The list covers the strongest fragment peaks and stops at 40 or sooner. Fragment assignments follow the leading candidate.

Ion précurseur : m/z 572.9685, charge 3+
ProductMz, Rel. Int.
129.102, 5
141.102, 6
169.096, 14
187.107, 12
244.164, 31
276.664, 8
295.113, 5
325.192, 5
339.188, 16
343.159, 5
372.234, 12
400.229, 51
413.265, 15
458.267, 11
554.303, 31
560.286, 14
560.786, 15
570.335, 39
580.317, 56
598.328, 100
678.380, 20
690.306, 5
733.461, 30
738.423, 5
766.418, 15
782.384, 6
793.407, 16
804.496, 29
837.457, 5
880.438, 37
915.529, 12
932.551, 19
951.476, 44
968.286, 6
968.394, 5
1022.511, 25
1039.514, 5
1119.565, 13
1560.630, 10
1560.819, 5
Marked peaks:
129.10 → y1-H2O
141.10 → internal-AP-CO
169.10 → internal-AP
244.16 → y2
339.19 → b7-H2O 2+
372.23 → a4
400.23 → b4
560.29 → y11 2+
560.79 → y11 2+ 13C
570.34 → a6
580.32 → b6-H2O
598.33 → b6
678.38 → y6
738.42 → a8
766.42 → b8
793.41 → y7
837.46 → b9
880.44 → y8
951.48 → y9
1022.51 → y10
1039.51 → b11
1119.57 → y11
Top candidate: RTAAPTPAASDFSSLPK
Confidence: very high
Other contenders: none found
Modified residues: none | Formula: C75H121N21O25 | Theoretical neutral mass: 1715.8842 Da | Precursor error: -0.3 ppm | Bond coverage: 8 of 16 | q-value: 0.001 | Protein: Eukaryotic translation initiation factor 2 beta subunit (SS50377_10975, V6LW66) | Position in protein: 61-77 | Taxon: Spironucleus salmonicida

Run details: The analysed material came from Spironucleus salmonicida. Recorded for this sample: extract: native anti-HA co-immunoprecipitation eluate. The peptides come from proteins digested with trypsin. For these measurements the instrument was Orbitrap Fusion Lumos.